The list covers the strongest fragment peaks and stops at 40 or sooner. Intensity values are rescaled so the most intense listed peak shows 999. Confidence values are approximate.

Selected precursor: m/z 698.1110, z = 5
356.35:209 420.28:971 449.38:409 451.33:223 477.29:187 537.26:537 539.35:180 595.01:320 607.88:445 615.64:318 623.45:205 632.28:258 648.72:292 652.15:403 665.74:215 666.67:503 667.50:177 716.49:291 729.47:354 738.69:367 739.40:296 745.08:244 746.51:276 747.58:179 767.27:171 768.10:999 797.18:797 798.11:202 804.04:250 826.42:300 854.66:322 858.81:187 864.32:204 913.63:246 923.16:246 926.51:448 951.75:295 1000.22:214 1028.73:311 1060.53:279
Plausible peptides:
#1 [iTRAQ8plex]-DGPHADYQGGEGPGHDFRGGDFSSSDFQSR (confident)
Calculated mass: 3485.5200 Da | Precursor error: -0.4 ppm | Intensity explained: 56% | Bonds covered: 15 of 29 | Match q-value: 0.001 | Protein match: RNA binding motif protein 6 (Rbm6, A0A8I6A326) | Neutral mass: 3485.519 Da | Order not fixed by the main ion series: P3-H4, A5-D6, Y7-Q8, G10-E11, F17-S23, S25-D26, F27-R30
Ion assignments: 537.26: y4, 739.40: y6, 826.42: y7, 797.18: y14²⁺, 854.66: y15²⁺, 923.16: y16²⁺, 615.64: y16³⁺, 951.75: y17²⁺, 1000.22: y18²⁺, 1028.73: y19²⁺, 767.27: y22³⁺, 864.32: y24³⁺, 420.28: b1, 477.29: b2, 356.35: b4²⁺, 595.01: b8²⁺, 623.45: b9²⁺, 716.49: b11²⁺, 745.08: b12²⁺, 449.38: a2 or b6²⁺, 652.15: b10²⁺ or y5, 1060.53: y9 or b7

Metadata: The sample material stems from Rattus rattus. Experimental condition: material: INS-1E insulinoma cells; strain: INS-1E. The peptides come from proteins digested with trypsin. The spectra come from LTQ Orbitrap Velos, and fragmentation was by CID. Fragment tolerance: 0.5 m/z.